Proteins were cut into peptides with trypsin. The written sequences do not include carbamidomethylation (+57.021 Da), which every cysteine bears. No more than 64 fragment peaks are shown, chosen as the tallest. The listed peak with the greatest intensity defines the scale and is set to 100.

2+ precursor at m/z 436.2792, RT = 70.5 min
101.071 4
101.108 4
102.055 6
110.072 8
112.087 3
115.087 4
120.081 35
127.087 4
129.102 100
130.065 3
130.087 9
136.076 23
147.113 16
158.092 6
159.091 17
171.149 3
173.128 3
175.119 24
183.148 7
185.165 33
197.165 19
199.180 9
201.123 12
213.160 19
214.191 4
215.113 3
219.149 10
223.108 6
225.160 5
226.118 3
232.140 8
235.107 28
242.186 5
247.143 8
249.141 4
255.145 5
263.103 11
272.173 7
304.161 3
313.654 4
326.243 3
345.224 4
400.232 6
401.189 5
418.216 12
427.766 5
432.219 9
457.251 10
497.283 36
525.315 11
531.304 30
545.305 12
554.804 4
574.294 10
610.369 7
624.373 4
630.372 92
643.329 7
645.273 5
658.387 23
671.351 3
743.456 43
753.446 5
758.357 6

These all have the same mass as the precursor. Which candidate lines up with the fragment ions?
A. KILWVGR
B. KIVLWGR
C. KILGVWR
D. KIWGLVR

Answer: B

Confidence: 99%
Fragment annotation: y5 630.37 | y6 743.46 | y4 531.30 | y1 175.12 | immonium W 159.09 | y3 418.22 | y2 232.14 | y1-NH3 158.09 | b2-NH3 225.16 | prec-NH3++ 427.77 | b2 242.19 | y3-NH3 401.19 | a2 214.19 | a1 101.11 | immonium R-NH3 112.09 | y2-NH3 215.11 | int IVL 326.24